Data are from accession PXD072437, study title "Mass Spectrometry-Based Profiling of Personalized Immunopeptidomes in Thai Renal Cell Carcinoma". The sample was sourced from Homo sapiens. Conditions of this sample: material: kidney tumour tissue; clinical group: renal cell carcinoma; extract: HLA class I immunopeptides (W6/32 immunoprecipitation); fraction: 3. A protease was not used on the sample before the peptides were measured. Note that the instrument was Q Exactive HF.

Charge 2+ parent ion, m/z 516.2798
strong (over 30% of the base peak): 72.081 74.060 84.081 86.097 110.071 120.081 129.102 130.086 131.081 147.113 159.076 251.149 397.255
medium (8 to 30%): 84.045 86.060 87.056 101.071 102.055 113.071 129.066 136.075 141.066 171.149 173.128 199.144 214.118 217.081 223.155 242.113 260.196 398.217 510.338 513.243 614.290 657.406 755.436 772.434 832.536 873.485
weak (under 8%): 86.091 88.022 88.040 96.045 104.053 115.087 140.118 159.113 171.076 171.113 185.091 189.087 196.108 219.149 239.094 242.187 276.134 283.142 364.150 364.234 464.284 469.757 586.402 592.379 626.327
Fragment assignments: 74.060: immonium T, 84.081: immonium K-NH3, 86.097: immonium L/I, 88.040: immonium D, 110.071: immonium H, 120.081: immonium F, 129.102: y1-H2O, 130.086: y1-NH3, 131.081: a2, 141.066: b2-H2O, 147.113: y1, 159.076: b2, 189.087: int(TD-CO), 217.081: int(TD), 223.155: int(IH-CO), 242.113: b3-H2O, 242.187: y2-H2O, 251.149: int(IH), 260.196: y2, 364.150: int(TDF), 364.234: int(IHL), 397.255: y3, 398.217: int(FIH), 510.338: y4, 513.243: int(DFIH), 657.406: y5, 772.434: y6, 873.485: y7
Leading candidate: GTTDFIHLK, 99%
PTMs: none | Elemental formula: C47H74N12O14 | Calculated mass: 1030.5447 Da | Intensity explained: 67% | Cleavages seen: 7 of 8 | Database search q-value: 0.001 | Observed mass: 1030.545 Da